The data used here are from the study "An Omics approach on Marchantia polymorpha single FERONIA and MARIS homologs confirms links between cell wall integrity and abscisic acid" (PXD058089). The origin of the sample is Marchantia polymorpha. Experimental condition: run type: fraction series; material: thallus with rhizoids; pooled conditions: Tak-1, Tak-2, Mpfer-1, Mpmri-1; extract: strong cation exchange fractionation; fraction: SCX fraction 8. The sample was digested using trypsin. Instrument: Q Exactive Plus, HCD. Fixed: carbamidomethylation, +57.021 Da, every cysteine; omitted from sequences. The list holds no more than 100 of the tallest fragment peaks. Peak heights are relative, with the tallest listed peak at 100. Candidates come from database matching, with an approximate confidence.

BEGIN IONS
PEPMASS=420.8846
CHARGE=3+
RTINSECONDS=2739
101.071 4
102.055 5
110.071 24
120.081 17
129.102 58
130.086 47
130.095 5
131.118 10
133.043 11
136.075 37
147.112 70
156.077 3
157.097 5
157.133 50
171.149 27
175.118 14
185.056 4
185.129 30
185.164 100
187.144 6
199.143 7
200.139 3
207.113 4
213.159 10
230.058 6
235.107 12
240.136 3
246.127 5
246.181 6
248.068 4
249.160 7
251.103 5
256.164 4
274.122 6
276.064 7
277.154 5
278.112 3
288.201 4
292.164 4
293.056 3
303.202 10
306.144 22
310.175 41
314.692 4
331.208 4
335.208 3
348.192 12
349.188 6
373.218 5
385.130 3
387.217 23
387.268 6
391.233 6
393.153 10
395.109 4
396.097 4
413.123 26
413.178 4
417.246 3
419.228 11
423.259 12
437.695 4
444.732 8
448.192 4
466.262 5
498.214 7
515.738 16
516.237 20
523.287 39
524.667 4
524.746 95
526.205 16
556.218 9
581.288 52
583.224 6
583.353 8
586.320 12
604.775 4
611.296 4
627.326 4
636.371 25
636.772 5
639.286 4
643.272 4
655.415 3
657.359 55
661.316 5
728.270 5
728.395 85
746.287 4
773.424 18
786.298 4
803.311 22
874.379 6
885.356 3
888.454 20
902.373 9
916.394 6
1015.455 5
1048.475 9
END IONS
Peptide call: VICDHLGYGVK
Match confidence: near certain, 99%
Lower-ranked matches: none found
PTMs: only the fixed ones
Chemical formula: C56H89N15O16S
Calculated mass: 1259.6332 Da
Precursor mass error: -1.0 ppm
Backbone bonds with an ion: 10 of 10
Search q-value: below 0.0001
Explained peaks: a2 (185.164), y9^2+ (524.746), y1 (147.112), y1-18 (129.102), y10^2+ (581.288), y1-17 (130.086), y6-17^2+ (310.175), y5 (523.287), imm. Y (136.075), internal CDH (413.123), y6 (636.371), imm. H (110.071), y7^2+ (387.217), y8 (888.454), y9-17^2+ (516.237), y7 (773.424), y9-18^2+ (515.738), internal ICDH (526.205), imm. C(cam) (133.043), y3 (303.202), b2 (213.159), y9 (1048.475), y8^2+ (444.732), internal CD (276.064), y2 (246.181), internal IC (274.122), internal GV (157.097), y4 (466.262), internal IC-28 (246.127), b9 (1015.455), internal CD-28 (248.068), internal GYG (278.112)